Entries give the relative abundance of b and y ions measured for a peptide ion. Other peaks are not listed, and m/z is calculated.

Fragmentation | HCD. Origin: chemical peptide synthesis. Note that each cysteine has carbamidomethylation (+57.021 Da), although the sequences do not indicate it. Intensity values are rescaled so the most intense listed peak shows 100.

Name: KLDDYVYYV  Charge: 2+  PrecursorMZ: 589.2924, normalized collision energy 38
281.150 → 100 [y2]
734.372 → 91 [b6]
635.304 → 71 [b5]
118.086 → 65 [y1]
472.240 → 45 [b4]
357.213 → 43 [b3]
897.435 → 33 [b7]
242.186 → 7 [b2]

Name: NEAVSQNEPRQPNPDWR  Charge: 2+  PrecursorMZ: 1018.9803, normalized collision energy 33
361.198 → 100 [y2]
1676.762 → 17 [b15]
583.297 → 15 [y9(2+)]
315.130 → 9 [b3]
897.438 → 8 [y15(2+)]
784.374 → 7 [y6]
175.119 → 7 [y1]
244.093 → 6 [b2]
1165.586 → 5 [y9]
573.278 → 4 [y4]
872.374 → 4 [b8]
414.198 → 3 [b4]
912.432 → 3 [y7]
1125.528 → 3 [b10]
1253.587 → 2 [b11]
812.385 → 1 [y13(2+)]
629.289 → 1 [b6]
861.919 → 1 [y14(2+)]
647.818 → 1 [y10(2+)]
768.869 → 1 [y12(2+)]
501.230 → 1 [b5]
687.321 → 1 [y5]

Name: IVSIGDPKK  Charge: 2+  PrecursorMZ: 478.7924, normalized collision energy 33
744.425 → 100 [y7]
372.261 → 76 [y3]
213.160 → 23 [b2]
544.309 → 19 [y5]
843.493 → 18 [y8]
657.393 → 10 [y6]
147.113 → 7 [y1]
300.192 → 6 [b3]
810.472 → 4 [b8]
275.208 → 4 [y2]
372.716 → 2 [y7(2+)]
487.287 → 2 [y4]
422.250 → 2 [y8(2+)]

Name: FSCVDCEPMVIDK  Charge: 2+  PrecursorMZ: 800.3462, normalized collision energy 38
262.140 → 100 [y2]
702.385 → 98 [y6]
375.224 → 67 [y3]
147.113 → 51 [y1]
474.292 → 41 [y4]
1106.486 → 31 [y9]
395.138 → 23 [b3]
235.108 → 21 [b2]
991.459 → 19 [y8]
605.333 → 10 [y5]
1205.554 → 9 [y10]
831.428 → 4 [y7]

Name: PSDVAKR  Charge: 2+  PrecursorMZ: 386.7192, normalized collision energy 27
675.378 → 100 [y6]
588.346 → 42 [y5]
473.319 → 21 [y4]
374.251 → 15 [y3]
175.119 → 14 [y1]
185.092 → 13 [b2]
300.119 → 11 [b3]
338.193 → 10 [y6(2+)]
399.187 → 4 [b4]
303.214 → 3 [y2]
294.677 → 3 [y5(2+)]
470.225 → 2 [b5]
598.320 → 1 [b6]
237.163 → 1 [y4(2+)]

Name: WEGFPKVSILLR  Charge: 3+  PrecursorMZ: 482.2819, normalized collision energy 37
601.403 → 100 [y5]
700.472 → 81 [y6]
925.619 → 36 [y8]
463.313 → 28 [y8(2+)]
828.567 → 24 [y7]
401.287 → 21 [y3]
175.119 → 21 [y1]
514.371 → 16 [y4]
414.787 → 11 [y7(2+)]
288.203 → 10 [y2]
316.129 → 5 [b2]
629.880 → 5 [y11(2+)]
565.358 → 4 [y10(2+)]
373.151 → 3 [b3]
536.847 → 3 [y9(2+)]
1072.688 → 1 [y9]

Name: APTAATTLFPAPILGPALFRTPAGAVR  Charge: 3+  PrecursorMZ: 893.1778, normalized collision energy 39
902.533 → 100 [y18(2+)]
169.097 → 50 [b2]
976.067 → 41 [y19(2+)]
270.145 → 40 [b3]
175.119 → 40 [y1]
341.182 → 27 [b4]
818.488 → 27 [y16(2+)]
1032.609 → 18 [y20(2+)]
1133.657 → 17 [y22(2+)]
412.219 → 15 [b5]
1083.133 → 15 [y21(2+)]
570.336 → 9 [y6]
854.007 → 9 [y17(2+)]
1169.176 → 8 [y23(2+)]
671.383 → 8 [y7]
656.878 → 7 [y13(2+)]
1255.727 → 6 [y12]
713.420 → 5 [y14(2+)]
513.267 → 4 [b6]
628.367 → 4 [y12(2+)]
614.314 → 3 [b7]
1252.694 → 3 [b13]
1312.748 → 3 [y13]
274.187 → 3 [y2]
1204.694 → 3 [y24(2+)]
1255.218 → 3 [y25(2+)]
727.398 → 3 [b8]
1635.969 → 2 [y16]

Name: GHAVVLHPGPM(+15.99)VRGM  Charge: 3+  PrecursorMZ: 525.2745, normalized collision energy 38
195.088 → 100 [b2]
860.412 → 55 [y8]
266.125 → 45 [b3]
464.262 → 42 [b5]
763.359 → 42 [y7]
577.346 → 39 [b6]
365.193 → 36 [b4]
353.672 → 28 [y6(2+)]
430.710 → 26 [y8(2+)]
706.337 → 25 [y6]
609.285 → 12 [y5]
714.405 → 7 [b7]
357.706 → 6 [b7(2+)]
997.471 → 4 [y9]
690.368 → 4 [y13(2+)]
499.239 → 3 [y9(2+)]
382.183 → 3 [y7(2+)]
434.743 → 3 [b9(2+)]
1110.555 → 3 [y10]
406.232 → 2 [b8(2+)]

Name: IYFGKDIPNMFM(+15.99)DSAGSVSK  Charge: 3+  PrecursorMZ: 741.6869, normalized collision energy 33
750.347 → 100 [y14(2+)]
750.363 → 100 [y8]
724.366 → 77 [b6]
897.398 → 70 [y9]
277.155 → 67 [b2]
837.451 → 63 [b7]
635.336 → 57 [y7]
147.113 → 56 [y1]
234.145 → 54 [y2]
1048.546 → 47 [b9]
1044.467 → 38 [y10]
477.267 → 36 [y5]
548.304 → 35 [y6]
1386.603 → 31 [y13]
693.805 → 10 [y13(2+)]
420.245 → 9 [y4]
1179.587 → 8 [b10]
333.213 → 8 [y3]
1175.507 → 7 [y11]
522.737 → 7 [y10(2+)]

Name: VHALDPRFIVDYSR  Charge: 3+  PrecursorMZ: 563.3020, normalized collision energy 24
576.812 → 100 [y9(2+)]
536.283 → 31 [b5]
726.386 → 10 [y12(2+)]
237.135 → 7 [b2]
308.172 → 2 [b3]
425.214 → 2 [y3]
690.867 → 1 [y11(2+)]
421.256 → 1 [b4]
632.346 → 1 [b11(2+)]
634.325 → 1 [y10(2+)]
794.915 → 1 [y13(2+)]
899.462 → 1 [y7]
639.310 → 1 [y5]
175.119 → 1 [y1]
757.394 → 1 [b13(2+)]
540.241 → 1 [y4]

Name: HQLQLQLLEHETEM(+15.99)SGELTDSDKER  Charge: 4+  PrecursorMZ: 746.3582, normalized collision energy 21
906.436 → 100 [y23(3+)]
266.125 → 63 [b2]
685.365 → 58 [b11(2+)]
1010.476 → 48 [b17(2+)]
749.342 → 41 [y6]
850.390 → 40 [y7]
482.241 → 38 [y8(2+)]
807.352 → 35 [y14(2+)]
216.632 → 32 [y3(2+)]
175.119 → 29 [y1]
871.873 → 23 [y15(2+)]
627.271 → 23 [y16(3+)]
425.699 → 22 [y7(2+)]
317.661 → 22 [y5(2+)]
800.410 → 22 [b13(2+)]
575.273 → 20 [y10(2+)]
826.055 → 18 [y21(3+)]
917.444 → 17 [b15(2+)]
546.762 → 17 [y9(2+)]
873.928 → 15 [b14(2+)]
861.494 → 15 [b7]
620.844 → 14 [b10(2+)]
940.402 → 13 [y16(2+)]
1004.924 → 13 [y17(2+)]
634.315 → 13 [y5]
379.209 → 13 [b3]
374.709 → 12 [b6(2+)]
673.986 → 12 [b17(3+)]
868.741 → 11 [y22(3+)]
487.793 → 11 [b8(2+)]
431.251 → 9 [b7(2+)]